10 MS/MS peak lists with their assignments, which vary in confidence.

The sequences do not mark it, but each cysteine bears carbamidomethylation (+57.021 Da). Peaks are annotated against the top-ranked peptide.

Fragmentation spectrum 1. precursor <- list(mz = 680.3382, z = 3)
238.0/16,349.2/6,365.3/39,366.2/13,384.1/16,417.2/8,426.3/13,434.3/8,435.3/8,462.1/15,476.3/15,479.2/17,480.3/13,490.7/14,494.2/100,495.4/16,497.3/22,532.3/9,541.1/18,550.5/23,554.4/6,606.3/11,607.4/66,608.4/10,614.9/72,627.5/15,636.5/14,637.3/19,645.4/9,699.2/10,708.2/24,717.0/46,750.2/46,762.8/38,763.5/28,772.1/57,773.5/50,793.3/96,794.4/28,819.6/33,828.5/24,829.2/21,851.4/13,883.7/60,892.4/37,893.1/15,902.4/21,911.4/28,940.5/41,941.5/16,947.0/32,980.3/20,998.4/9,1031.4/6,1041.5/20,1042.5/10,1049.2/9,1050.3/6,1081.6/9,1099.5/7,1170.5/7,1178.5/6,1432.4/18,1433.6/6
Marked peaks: 494.2 = y4, 793.3 = y7, 614.9 = b11-H2O^2, 607.4 = y5, 772.1 = y14^2, 773.5 = b14^2, 717.0 = b13^2, 940.5 = y8, 365.3 = y3, 762.8 = y14-H2O^2, 892.4 = y16^2, 819.6 = y15-H2O^2, 947.0 = b17^2, 794.4 = y7 iso1, 911.4 = b16^2, 828.5 = y15^2, 550.5 = b10^2, 497.3 = b4, 902.4 = b16-H2O^2, 1041.5 = y9, 637.3 = b6-H2O, 384.1 = b3, 941.5 = y8 iso1, 495.4 = y4 iso1, 636.5 = y11^2, 851.4 = b8-H2O, 608.4 = y5 iso1, 1042.5 = y9 iso1, 1081.6 = b10-H2O, 998.4 = b9, 1170.5 = y10, 1099.5 = b10, 554.4 = b5
Possible identities:
1) (ac)-VNQIGTLTETFDAIEM(ox)AK (prob. 55%)

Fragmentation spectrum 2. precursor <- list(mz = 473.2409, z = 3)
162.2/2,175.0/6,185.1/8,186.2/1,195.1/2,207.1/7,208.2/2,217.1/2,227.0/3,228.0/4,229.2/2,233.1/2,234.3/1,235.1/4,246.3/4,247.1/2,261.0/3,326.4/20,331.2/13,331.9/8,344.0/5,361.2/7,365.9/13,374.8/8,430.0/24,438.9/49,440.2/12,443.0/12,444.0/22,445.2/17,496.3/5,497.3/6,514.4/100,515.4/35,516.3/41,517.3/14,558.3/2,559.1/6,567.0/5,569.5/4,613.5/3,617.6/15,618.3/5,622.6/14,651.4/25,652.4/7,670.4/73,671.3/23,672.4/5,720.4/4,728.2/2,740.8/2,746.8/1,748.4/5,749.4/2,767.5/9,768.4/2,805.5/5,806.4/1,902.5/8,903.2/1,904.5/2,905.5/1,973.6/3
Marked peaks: 514.4 = y5, 670.4 = b6, 516.3 = b4, 515.4 = y5 iso1, 651.4 = y6, 671.3 = b6 iso1, 444.0 = b8-H2O^2, 326.4 = y6^2, 617.6 = y12^2, 517.3 = b4 iso1, 622.6 = b12^2, 440.2 = y4-NH3, 767.5 = b7, 902.5 = y9, 374.8 = y7^2, 185.1 = b1, 497.3 = y5-NH3, 748.4 = y7, 496.3 = y5-H2O, 805.5 = y8, 973.6 = y10, 904.5 = b8, 768.4 = b7 iso1, 749.4 = y7 iso1, 806.4 = y8 iso1, 905.5 = b8 iso1
Possible identities:
1) (fo)-RPYAPGPHGPGQR (prob. 85%)
Order not shown by the fragments: P2-Y3, G9-Q12

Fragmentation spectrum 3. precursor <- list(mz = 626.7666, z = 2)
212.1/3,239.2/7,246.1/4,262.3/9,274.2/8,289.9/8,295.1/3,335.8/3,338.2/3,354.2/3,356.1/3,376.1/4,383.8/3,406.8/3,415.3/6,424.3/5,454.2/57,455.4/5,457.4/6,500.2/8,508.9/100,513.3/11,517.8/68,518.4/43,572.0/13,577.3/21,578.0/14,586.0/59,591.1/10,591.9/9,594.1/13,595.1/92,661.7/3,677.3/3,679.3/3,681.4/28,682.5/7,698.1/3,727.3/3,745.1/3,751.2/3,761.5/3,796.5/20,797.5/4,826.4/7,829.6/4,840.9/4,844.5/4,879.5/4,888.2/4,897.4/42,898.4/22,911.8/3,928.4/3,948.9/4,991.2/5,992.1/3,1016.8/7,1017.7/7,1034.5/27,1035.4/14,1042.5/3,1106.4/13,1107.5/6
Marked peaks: 508.9 = y9-H2O^2, 517.8 = y9^2, 897.4 = y8, 681.4 = y6, 1034.5 = y9, 898.4 = y8 iso1, 796.5 = y7, 1035.4 = y9 iso1, 1106.4 = b10, 262.3 = y2, 682.5 = y6 iso1, 826.4 = b8-H2O, 1107.5 = b10 iso1, 457.4 = b4, 879.5 = y8-H2O, 797.5 = y7 iso1, 356.1 = b3, 338.2 = b3-H2O
Possible identities:
1) AM(ox)HTDGNTFDK (prob. 99%)
Order not shown by the fragments: A1-M2, G6-F9

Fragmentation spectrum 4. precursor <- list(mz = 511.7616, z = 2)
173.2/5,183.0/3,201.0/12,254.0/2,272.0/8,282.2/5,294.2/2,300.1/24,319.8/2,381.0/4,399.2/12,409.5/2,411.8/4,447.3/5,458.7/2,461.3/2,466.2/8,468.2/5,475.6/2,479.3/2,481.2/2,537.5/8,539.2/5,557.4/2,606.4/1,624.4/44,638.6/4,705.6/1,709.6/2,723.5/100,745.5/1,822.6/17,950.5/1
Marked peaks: 723.5 = y7, 624.4 = y6, 300.1 = b3, 822.6 = y8, 201.0 = b2, 399.2 = b4, 466.2 = y4, 537.5 = y5, 173.2 = a2, 282.2 = b3-H2O, 468.2 = b5-H2O, 539.2 = b6-H2O, 447.3 = y9^2, 411.8 = y8^2, 183.0 = b2-H2O, 557.4 = b6, 294.2 = y2
Possible identities:
1) (ac)-SAVVSAGDFK (prob. 65%)

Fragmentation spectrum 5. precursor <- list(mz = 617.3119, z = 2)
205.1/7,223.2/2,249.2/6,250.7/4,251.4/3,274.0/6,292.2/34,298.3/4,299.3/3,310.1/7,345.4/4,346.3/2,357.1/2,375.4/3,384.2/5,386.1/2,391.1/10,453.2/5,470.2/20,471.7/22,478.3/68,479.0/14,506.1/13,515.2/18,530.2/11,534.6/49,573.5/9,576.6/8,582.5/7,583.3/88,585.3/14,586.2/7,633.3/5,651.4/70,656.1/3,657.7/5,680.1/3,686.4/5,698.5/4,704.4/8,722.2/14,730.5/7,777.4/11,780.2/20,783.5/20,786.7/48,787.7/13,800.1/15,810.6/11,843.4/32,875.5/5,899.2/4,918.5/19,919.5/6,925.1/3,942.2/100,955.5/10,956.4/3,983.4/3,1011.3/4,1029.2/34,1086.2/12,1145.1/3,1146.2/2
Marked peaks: 942.2 = b8, 583.3 = b5, 651.4 = y6, 292.2 = y3, 1029.2 = b9, 843.4 = b7, 470.2 = b4, 391.1 = y4, 205.1 = y2, 274.0 = y3-H2O, 633.3 = y6-H2O, 453.2 = b4-NH3, 1011.3 = b9-H2O, 357.1 = b3
Possible identities:
1) (+26)-QMALLPYVSGE (prob. 90%)
Order not shown by the fragments: Q1-A3, P6-Y7, G10-E11

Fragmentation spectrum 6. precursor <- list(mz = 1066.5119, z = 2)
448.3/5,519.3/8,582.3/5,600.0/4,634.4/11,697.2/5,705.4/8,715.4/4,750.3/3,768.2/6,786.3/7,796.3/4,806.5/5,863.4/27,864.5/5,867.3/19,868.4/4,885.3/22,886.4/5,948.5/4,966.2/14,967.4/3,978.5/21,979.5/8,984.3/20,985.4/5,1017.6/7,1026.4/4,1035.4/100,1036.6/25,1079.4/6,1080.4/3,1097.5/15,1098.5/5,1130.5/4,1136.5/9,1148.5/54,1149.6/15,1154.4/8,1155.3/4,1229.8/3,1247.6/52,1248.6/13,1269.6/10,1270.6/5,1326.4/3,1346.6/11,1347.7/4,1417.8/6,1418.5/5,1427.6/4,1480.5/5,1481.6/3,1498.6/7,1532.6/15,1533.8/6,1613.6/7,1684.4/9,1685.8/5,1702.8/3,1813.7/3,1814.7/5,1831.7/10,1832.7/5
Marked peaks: 1035.4 = y11, 1148.5 = y12, 1247.6 = y13, 863.4 = y9, 1036.6 = y11 iso1, 885.3 = b10, 978.5 = y10, 984.3 = b11, 867.3 = b10-H2O, 1097.5 = b12, 1149.6 = y12 iso1, 1532.6 = y16, 1248.6 = y13 iso1, 1346.6 = y14, 634.4 = y6, 1831.7 = b20, 1269.6 = b14, 1136.5 = b13-H2O, 705.4 = y7, 519.3 = y5, 979.5 = y10 iso1, 1154.4 = b13, 1498.6 = b17, 786.3 = b9, 1613.6 = b18, 768.2 = b9-H2O, 1417.8 = y15, 1079.4 = b12-H2O, 1533.8 = y16 iso1, 806.5 = y8, 1270.6 = b14 iso1, 1685.8 = y18-NH3, 864.5 = y9 iso1, 448.3 = y4, 1098.5 = b12 iso1, 1832.7 = b20 iso1, 985.4 = b11 iso1, 697.2 = b8-H2O, 582.3 = b7-H2O, 886.4 = b10 iso1, 1427.6 = b16, 868.4 = b10-H2O iso1, 1347.7 = y14 iso1, 715.4 = b8, 1155.3 = b13 iso1, 1130.5 = y12-H2O, 1813.7 = b20-H2O, 1702.8 = y18, 1326.4 = b15, 1080.4 = b12-H2O iso1
Possible identities:
1) TADAAGLDAVVLGDGTADAFN(-nh3)GK (prob. 70%)

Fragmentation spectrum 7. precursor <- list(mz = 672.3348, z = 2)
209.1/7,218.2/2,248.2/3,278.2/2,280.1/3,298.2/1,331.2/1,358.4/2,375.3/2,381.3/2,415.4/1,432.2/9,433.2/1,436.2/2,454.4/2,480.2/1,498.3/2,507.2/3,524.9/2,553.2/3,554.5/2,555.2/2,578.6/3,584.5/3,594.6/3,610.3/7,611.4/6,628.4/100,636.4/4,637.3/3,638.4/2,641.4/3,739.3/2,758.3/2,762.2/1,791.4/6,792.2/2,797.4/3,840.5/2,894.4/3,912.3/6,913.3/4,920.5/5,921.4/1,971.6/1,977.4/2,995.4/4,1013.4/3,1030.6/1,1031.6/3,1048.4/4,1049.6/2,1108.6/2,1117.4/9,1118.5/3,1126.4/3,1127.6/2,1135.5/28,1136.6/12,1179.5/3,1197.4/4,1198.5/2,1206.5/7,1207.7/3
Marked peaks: 1135.5 = y10, 1136.6 = y10 iso1, 1117.4 = y10-H2O, 432.2 = y4, 209.1 = b2, 1206.5 = y11, 912.3 = b8, 791.4 = y7, 920.5 = y8, 995.4 = b9-H2O, 1197.4 = b11, 913.3 = b8 iso1, 1013.4 = b9, 553.2 = b5, 797.4 = b7, 1126.4 = b10, 1179.5 = b11-H2O, 894.4 = b8-H2O, 218.2 = y2, 1198.5 = b11 iso1, 1127.6 = b10 iso1, 792.2 = y7 iso1, 433.2 = y4 iso1, 921.4 = y8 iso1
Possible identities:
1) HASQELMN(deam)TIAK (prob. 99%)
Order not shown by the fragments: S3-Q4, L6-M7

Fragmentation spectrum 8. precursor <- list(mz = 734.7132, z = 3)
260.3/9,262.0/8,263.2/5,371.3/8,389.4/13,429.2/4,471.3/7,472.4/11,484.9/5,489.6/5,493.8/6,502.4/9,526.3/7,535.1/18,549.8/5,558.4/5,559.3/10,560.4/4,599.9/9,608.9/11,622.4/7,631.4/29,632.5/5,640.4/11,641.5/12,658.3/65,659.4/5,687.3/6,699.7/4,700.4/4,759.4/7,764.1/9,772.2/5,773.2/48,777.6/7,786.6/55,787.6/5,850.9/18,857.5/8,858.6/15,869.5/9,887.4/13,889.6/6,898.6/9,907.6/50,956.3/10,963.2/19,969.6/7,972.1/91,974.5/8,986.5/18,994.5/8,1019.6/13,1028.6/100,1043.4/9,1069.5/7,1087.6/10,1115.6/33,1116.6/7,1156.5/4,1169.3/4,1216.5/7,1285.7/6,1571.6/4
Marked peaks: 1028.6 = b18^2, 972.1 = b17^2, 658.3 = b6, 786.6 = b14^2, 907.6 = b16^2, 773.2 = y13^2, 1115.6 = y9, 631.4 = y5, 963.2 = b17-H2O^2, 850.9 = b15^2, 986.5 = y8, 858.6 = y7, 389.4 = y3, 887.4 = b8, 1019.6 = b18-H2O^2, 640.4 = b6-H2O, 608.9 = b11^2, 559.3 = b5, 1087.6 = b10, 502.4 = y4, 869.5 = b8-H2O, 764.1 = y13-H2O^2, 898.6 = b16-H2O^2, 260.3 = y2, 599.9 = b11-H2O^2, 994.5 = y17^2, 371.3 = y3-H2O, 974.5 = b9, 777.6 = b14-H2O^2, 759.4 = b7, 969.6 = y8-NH3, 1216.5 = b11, 1116.6 = y9 iso1, 1069.5 = b10-H2O, 493.8 = y8^2, 632.5 = y5 iso1, 558.4 = y9^2, 659.4 = b6 iso1, 560.4 = b5 iso1
Possible identities:
1) NTTQNVTQSLEQNIELQ(deam)LK (prob. 99%)
Order not shown by the fragments: N1-T2, T3-N5, N13-I14

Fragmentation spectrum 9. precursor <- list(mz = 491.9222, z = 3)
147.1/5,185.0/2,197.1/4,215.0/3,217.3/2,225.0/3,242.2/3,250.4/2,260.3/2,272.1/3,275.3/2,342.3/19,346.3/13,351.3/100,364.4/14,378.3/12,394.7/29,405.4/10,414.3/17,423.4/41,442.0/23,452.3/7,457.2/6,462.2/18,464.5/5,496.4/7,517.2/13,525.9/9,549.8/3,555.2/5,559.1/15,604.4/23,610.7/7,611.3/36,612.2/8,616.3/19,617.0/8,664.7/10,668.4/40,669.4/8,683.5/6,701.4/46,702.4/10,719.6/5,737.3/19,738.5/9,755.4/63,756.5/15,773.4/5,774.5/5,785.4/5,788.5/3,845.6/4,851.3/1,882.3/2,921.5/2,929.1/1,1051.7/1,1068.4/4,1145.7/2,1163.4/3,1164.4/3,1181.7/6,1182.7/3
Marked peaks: 351.3 = y6^2, 755.4 = b7-H2O, 701.4 = y6, 423.4 = y8^2, 668.4 = b6-H2O, 611.3 = b5-H2O, 394.7 = y7^2, 604.4 = y5, 342.3 = y6-H2O^2, 616.3 = y11^2, 414.3 = y8-H2O^2, 756.5 = b7-H2O iso1, 559.1 = y10^2, 517.2 = y4, 378.3 = b7-H2O^2, 405.4 = y11-H2O^3, 664.7 = b12^2, 702.4 = y6 iso1, 669.4 = b6-H2O iso1, 683.5 = y6-H2O, 773.4 = b7, 147.1 = y1, 1068.4 = b10-H2O, 845.6 = y8, 549.8 = y10-H2O^2, 788.5 = y7, 225.0 = b2-H2O, 275.3 = y2
Possible identities:
1) ELDRN(deam)GSPSEIKK (prob. 99%)
Order not shown by the fragments: E1-L2, R4-N5, E10-I11

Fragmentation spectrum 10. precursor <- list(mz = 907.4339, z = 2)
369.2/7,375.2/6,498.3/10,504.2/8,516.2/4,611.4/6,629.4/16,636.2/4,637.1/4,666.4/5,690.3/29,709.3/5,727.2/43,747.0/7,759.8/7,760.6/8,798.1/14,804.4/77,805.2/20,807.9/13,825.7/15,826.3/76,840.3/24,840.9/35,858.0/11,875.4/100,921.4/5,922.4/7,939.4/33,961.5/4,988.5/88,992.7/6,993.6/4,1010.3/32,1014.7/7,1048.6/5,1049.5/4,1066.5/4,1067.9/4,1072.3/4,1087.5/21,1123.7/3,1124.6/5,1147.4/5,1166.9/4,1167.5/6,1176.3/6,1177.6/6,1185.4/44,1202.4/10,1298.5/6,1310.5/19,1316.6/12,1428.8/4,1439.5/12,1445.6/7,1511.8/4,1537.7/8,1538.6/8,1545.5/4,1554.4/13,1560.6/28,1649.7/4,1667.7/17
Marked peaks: 875.4 = y7, 988.5 = y8, 804.4 = y6, 826.3 = b7, 727.2 = b6, 939.4 = b8, 1010.3 = b9, 690.3 = y5, 1560.6 = y13, 1087.5 = y9, 805.2 = y6 iso1, 1310.5 = b11, 1667.7 = b14, 1316.6 = y11, 1439.5 = b12, 498.3 = b4, 1202.4 = y10, 504.2 = y4, 1537.7 = b13-NH3, 1538.6 = b13-NH3 iso1, 369.2 = b3, 922.4 = b8-NH3, 1445.6 = y12, 1298.5 = y11-H2O, 375.2 = y3, 921.4 = b8-H2O, 709.3 = b6-H2O, 1124.6 = b10, 1649.7 = b14-H2O
Possible identities:
1) (+26)-VQDENDVLANWEDIK (prob. 85%)
Order not shown by the fragments: V1-Q2, D13-I14

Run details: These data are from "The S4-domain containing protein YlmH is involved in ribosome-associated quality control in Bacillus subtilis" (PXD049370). Sample organism: Bacillus subtilis subsp. subtilis str. 168. Cleaved with trypsin. Note that the instrument was Q Exactive Plus. Expect fragment mass errors of up to 0.5 m/z.